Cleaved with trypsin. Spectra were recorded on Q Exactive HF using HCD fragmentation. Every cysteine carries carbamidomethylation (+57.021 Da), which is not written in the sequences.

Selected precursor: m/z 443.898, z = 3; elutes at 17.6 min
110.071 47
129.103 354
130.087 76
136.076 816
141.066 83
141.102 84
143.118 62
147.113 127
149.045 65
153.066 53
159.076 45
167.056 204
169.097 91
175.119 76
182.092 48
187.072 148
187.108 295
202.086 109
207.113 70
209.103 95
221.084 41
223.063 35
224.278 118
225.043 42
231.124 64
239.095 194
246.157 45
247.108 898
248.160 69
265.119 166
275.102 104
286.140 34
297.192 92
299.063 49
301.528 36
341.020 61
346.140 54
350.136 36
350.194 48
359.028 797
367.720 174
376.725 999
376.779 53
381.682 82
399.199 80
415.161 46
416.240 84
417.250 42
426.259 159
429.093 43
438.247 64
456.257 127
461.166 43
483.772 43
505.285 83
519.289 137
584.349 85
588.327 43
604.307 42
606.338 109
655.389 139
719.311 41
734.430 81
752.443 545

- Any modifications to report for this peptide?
  No.

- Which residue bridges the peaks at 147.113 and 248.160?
  The interval measures 101.047 and matches threonine (T), residue mass 101.048.

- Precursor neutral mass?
  Neutral mass: 1328.672 Da; formula: (m/z − 1.00728) × 3.

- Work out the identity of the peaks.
  y7^2+ 376.725
immonium Y 136.076
y7 752.443
y1-18 129.103
y7-18^2+ 367.720
a2 265.119
y8^2+ 426.259
internal AD 187.072
y6 655.389
y10^2+ 519.289
y4 456.257
y1 147.113
internal PAKHAT 606.338
b2-18 275.102
internal HA 209.103
internal PAK 297.192
internal PA 169.097
y5 584.349
internal PA-28 141.102
internal PAKHA 505.285
y7-18 734.430
y1-17 130.087
y2 248.160
y4-18 438.247
b3-18 346.140
immonium H 110.071
internal AD-28 159.076
b4-18 461.166
y9^2+ 483.772
y8-18^2+ 417.250
internal YAD 350.136
internal ADV 286.140

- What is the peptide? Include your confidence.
  EYADVPAKHATK
Confidence: 0.99
Not ruled out: n/a

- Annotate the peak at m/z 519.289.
  m/z 519.289 = y10^2+; the last 10 residues (ADVPAKHATK), charge 2+.